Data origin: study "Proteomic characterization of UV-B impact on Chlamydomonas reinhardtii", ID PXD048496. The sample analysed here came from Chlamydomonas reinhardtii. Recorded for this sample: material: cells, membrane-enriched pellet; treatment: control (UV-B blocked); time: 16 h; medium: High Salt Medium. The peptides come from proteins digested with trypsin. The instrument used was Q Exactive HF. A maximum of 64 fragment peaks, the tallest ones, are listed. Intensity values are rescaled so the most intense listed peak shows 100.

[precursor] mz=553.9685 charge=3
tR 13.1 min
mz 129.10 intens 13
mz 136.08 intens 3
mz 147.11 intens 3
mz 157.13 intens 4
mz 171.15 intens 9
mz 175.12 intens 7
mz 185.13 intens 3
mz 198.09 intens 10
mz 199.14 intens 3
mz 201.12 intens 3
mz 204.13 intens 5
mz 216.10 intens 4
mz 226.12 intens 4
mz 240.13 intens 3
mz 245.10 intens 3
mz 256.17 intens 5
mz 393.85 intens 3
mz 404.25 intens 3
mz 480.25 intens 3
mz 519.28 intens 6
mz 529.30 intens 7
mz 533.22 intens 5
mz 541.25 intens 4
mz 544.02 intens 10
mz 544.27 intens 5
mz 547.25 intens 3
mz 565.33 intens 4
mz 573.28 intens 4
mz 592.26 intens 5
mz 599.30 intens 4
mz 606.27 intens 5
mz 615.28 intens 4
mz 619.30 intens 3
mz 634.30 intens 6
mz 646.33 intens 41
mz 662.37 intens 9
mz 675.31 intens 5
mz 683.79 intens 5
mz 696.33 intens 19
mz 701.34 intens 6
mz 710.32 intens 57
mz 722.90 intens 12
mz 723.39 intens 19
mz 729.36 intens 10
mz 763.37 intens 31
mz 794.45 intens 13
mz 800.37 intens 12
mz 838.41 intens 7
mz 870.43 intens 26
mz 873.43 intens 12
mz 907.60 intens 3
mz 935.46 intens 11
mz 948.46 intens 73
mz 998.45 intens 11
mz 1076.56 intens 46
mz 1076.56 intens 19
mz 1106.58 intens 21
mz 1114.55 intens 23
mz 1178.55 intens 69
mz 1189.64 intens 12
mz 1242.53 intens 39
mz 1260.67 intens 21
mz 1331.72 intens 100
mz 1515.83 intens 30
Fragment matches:
ion	m/z
y1-H2O	129.10
y1	147.11
b3-H2O	198.09
y2	204.13
b3	216.10
ALA internal	256.17
y4	404.25
y5	519.28
y6	634.30
y14++	722.90
y14++ 13C	723.39
y8-H2O	873.43
y9	948.46
y10	1076.56
y11	1189.64
y12	1260.67
y13	1331.72
y15	1515.83
Best hit: GSALAAIKGEKDDTVGK
Estimated confidence: 99%
Modified residues: none | Formula: C70H122N20O26 | Theoretical neutral mass: 1658.8839 Da | Precursor error: -0.1 ppm | Taxon: Chlamydomonas reinhardtii | Neutral mass: 1658.884 Da